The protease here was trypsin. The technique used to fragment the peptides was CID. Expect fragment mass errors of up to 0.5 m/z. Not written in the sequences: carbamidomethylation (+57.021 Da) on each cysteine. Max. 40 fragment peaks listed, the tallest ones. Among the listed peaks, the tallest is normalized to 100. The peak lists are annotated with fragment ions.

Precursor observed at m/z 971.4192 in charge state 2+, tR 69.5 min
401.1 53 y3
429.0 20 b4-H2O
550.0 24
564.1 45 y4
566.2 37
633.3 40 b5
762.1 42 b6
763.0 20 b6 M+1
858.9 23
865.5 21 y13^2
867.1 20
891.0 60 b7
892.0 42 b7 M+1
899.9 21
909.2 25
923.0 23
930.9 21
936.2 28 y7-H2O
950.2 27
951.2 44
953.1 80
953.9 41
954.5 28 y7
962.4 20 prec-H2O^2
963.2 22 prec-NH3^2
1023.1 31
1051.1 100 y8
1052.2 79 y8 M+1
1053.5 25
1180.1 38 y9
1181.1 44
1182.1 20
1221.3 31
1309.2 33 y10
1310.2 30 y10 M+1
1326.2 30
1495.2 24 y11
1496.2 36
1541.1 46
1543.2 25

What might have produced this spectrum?
DPSFWEEPNEFYPER
Estimated probability: 99%